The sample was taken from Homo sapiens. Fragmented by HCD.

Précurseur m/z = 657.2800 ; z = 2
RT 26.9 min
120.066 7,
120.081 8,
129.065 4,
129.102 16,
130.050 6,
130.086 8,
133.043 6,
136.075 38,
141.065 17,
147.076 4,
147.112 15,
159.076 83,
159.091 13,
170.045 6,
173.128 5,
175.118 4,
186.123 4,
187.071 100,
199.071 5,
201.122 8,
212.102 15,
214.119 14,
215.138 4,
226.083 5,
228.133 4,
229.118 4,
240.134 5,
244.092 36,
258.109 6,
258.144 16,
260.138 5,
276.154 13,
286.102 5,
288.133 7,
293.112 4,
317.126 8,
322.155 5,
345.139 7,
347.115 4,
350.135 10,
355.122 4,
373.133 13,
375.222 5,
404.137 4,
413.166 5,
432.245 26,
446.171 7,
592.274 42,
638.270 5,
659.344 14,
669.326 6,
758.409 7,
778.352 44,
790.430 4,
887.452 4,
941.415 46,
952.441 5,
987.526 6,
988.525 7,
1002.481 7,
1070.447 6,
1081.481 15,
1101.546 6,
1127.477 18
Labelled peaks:
- 147.112: y1+ +K
- 276.154: y2+ +E
- 375.222: y3+ +V
- 432.245: y4+ +G
- 592.274: y5+ +C[Carbamidomethyl]
- 778.352: y6+ +W
- 941.415: y7+ +Y
- 1127.477: y9+ +GE
- 187.071: b2+ +DA
- 244.092: b3+ +G
- 373.133: b4+ +E
- 129.102: y1-H2O+
- 130.086: y1-NH3+
- 258.144: y2-H2O+
- 226.083: b3-H2O+
- 355.122: b4-H2O+
- 159.076: a2+
- 345.139: a4+
- 129.065: int AG
- 201.122: int VE-CO
- 229.118: int VE
- 258.109: int AGE
- 293.112: int EY
- 317.126: int C[Carbamidomethyl]GV
- 347.115: int WC[Carbamidomethyl]
- 350.135: int GEY
- 404.137: int WC[Carbamidomethyl]G
- 446.171: int C[Carbamidomethyl]GVE
- 133.043: C(cam) immonium
- 136.075: Y immonium
- 159.091: W immonium
Top candidate: DAGEYWC[Carbamidomethyl]GVEK
Match probability: 99%
Could also be: none
Formula: C57H80N14O20S; Calculated monoisotopic mass: 1312.5394 Da; Mass error: +4.6 ppm; Bond coverage: 9 of 10; From protein: CMRF35-like molecule 9 (CD300LG, Q6UXG3); Position in protein: 101-111; Taxon: Homo sapiens; Order not shown by the fragments: D1-A2